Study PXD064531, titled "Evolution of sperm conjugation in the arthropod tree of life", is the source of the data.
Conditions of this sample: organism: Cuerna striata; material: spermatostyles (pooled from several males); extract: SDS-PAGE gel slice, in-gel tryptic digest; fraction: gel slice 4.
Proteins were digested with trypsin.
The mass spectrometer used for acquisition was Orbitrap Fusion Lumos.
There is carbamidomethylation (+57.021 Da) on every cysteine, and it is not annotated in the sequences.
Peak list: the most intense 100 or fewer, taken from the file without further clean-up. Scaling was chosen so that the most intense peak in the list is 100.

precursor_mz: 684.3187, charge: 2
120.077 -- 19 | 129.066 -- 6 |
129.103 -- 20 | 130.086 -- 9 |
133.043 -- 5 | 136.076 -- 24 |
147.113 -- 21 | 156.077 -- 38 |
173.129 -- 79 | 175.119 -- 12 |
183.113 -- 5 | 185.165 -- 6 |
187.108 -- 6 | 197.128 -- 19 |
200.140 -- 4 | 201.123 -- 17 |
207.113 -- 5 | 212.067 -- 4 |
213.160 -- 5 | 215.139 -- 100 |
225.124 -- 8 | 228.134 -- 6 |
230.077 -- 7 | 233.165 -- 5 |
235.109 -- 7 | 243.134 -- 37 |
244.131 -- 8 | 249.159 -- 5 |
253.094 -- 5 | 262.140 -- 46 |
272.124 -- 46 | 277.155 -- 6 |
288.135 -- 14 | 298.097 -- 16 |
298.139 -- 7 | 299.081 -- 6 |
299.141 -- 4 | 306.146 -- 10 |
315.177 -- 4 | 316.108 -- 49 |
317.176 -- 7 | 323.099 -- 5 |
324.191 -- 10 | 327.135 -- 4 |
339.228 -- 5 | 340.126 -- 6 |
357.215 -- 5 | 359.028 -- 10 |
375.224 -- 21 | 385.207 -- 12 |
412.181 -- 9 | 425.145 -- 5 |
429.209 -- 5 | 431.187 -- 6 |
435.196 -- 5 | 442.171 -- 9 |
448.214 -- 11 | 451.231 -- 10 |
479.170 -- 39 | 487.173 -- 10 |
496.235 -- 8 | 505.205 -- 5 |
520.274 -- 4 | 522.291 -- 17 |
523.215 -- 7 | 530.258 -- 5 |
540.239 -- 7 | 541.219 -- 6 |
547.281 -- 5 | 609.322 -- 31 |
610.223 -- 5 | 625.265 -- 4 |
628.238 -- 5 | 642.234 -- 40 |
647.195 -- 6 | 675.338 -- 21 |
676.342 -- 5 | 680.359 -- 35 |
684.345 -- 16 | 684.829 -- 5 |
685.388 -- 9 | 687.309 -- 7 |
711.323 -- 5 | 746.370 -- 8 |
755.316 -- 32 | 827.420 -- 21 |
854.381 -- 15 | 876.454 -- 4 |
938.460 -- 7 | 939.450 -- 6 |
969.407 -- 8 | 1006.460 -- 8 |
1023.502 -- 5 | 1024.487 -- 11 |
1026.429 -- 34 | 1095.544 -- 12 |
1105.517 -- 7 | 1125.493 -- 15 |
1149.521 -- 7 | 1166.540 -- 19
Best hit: EIVGDVLYYCH
Posterior probability: 99%
Molecular formula: C62H90N14O19S
Precursor mass error: +0.1 ppm
Explained intensity: 39%
Cleavages seen: 9 of 10
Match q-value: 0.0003
Neutral mass: 1366.623 Da
Termini: one end was not made by the enzyme
Peaks accounted for:
m/z 156.077: y1 +H
m/z 316.108: y2 +C
m/z 479.170: y3 +Y
m/z 642.234: y4 +Y
m/z 755.316: y5 +L
m/z 854.381: y6 +V
m/z 969.407: y7 +D
m/z 1026.429: y8 +G
m/z 1125.493: y9 +V
m/z 243.134: b2 +EI
m/z 298.097: y2-18
m/z 225.124: b2-18
m/z 324.191: b3-18
m/z 496.235: b5-18
m/z 215.139: a2
m/z 272.124: internal-VGD
m/z 385.207: internal-IVGD
m/z 133.043: immonium C(cam)
m/z 136.076: immonium Y